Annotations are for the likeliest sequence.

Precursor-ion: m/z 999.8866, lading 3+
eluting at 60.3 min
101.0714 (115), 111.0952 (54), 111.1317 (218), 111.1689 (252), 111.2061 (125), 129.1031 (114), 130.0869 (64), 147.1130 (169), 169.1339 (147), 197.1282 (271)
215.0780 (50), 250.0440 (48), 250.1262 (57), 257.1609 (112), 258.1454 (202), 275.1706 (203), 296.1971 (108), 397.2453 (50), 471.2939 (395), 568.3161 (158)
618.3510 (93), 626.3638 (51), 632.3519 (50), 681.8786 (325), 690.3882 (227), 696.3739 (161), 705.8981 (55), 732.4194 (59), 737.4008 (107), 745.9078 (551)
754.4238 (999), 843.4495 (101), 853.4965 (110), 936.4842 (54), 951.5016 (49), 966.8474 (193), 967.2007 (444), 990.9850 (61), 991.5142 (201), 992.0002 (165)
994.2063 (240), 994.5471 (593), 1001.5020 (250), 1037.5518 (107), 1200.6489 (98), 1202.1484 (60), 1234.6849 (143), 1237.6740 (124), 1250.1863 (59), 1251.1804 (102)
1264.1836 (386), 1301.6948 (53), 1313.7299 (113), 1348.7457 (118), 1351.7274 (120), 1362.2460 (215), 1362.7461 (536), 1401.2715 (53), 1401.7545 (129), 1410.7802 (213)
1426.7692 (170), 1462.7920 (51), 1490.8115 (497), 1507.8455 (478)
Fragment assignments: y1 +K 147.1130; y2 +Q 275.1706; y4 +PV 471.2939; y11 1313.7299; y12 +P 1410.7802; y12++ 705.8981; y13 +P 1507.8455; y13++ 754.4238; y24++ 1351.7274; y25++ +V 1401.2715; b2 +VP 197.1282; b3 +V 296.1971; b4 +T 397.2453; b8 853.4965; b11++ +GPQ 568.3161; b12 +V 1234.6849; b13 +Q 1362.7461; b13++ 681.8786; b14 +Q 1490.8115; b14++ 745.9078; b23++ 1264.1836; b25++ +PV 1362.2460; y1-H2O 129.1031; y1-NH3 130.0869; y2-H2O 257.1609; y2-NH3 258.1454; b14-NH3++ 737.4008; a2 169.1339; precursor-NH3+++ 994.2063; imm Q 101.0714; precursor-NH3+++ 13C 994.5471
Possible sequences:
* VPVTQATRGPQVQQPPPSNRFLQPVQK (99%)
Modifications: none
Monoisotopic mass: 2996.6308 Da
Explained intensity: 66%
Backbone bonds with an ion: 13 of 26
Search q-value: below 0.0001
From protein: Protein transport protein Sec23A (Sec23a, Q01405)
Position in protein: 209-235
Order not fixed by the main ion series: V1-P2, Q5-R8, G9-Q11, P17-Q23, P24-V25

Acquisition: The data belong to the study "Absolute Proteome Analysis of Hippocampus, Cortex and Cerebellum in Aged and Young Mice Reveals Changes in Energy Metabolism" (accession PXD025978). Organism(s): Mus musculus. Sample details: strain: C57BL/10J; extract: SDS lysate, MED FASP LysC and trypsin digest. The enzyme used for digestion was trypsin. These are HCD spectra acquired on Q Exactive HF.